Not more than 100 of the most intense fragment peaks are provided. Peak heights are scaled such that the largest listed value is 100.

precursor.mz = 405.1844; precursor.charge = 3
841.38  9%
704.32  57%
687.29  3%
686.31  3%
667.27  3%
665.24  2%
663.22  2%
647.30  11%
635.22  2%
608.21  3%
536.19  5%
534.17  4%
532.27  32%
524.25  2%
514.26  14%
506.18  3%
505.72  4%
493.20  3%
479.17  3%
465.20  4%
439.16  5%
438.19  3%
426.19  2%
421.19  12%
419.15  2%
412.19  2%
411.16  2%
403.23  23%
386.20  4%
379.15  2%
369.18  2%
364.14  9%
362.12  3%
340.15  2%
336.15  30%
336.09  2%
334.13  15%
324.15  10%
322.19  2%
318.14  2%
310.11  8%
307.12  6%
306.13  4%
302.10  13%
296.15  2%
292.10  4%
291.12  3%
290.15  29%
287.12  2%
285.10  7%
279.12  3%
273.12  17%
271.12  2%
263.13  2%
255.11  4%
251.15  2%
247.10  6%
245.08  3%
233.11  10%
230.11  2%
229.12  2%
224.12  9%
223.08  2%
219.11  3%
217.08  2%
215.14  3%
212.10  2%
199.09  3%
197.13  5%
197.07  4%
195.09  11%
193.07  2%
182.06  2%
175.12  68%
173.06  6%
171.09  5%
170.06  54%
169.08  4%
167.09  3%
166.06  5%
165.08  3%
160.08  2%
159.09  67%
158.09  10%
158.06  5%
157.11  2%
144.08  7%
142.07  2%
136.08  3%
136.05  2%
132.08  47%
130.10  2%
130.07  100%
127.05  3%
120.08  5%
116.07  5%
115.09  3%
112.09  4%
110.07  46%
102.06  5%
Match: WWHGDEIDR
Probability correct: 99%
Molecular formula: C55H72N16O16 | Monoisotopic mass: 1212.5312 Da | Share of listed intensity explained: 51% | Backbone bonds with an ion: 7 of 8 | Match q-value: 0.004 | Neutral mass: 1212.531 Da | Termini: one end was not made by the enzyme | Residues whose order the peaks leave open: none
Marked peaks: 175.12 = y(1)+, 159.09 = immonium W, 704.32 = y(6)+, 110.07 = immonium H, 532.27 = y(4)+, 290.15 = y(2)+, 403.23 = y(3)+, 273.12 = y(2)-NH3+, 514.26 = y(4)-H2O+, 302.10 = internal-GDE, 421.19 = y(7)++, 647.30 = y(5)+, 195.09 = internal-HG, 324.15 = internal-WH, 158.09 = y(1)-NH3+, 841.38 = y(7)+, 310.11 = internal-HGD, 173.06 = internal-GD, 102.06 = immonium E, 439.16 = internal-HGDE, 386.20 = y(3)-NH3+, 505.72 = y(8)-NH3++, 112.09 = immonium R-NH3, 686.31 = y(6)-H2O+, 167.09 = internal-HG-CO, 245.08 = internal-DE, 687.29 = y(6)-NH3+, 217.08 = internal-DE-CO, 157.11 = y(1)-H2O+, 229.12 = internal-ID, 296.15 = internal-WH-CO, 412.19 = y(7)-H2O++

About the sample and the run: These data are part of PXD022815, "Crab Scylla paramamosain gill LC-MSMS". Sample: Scylla paramamosain. The proteins were cleaved with trypsin. Fragmentation: HCD; instrument: Orbitrap Fusion Lumos.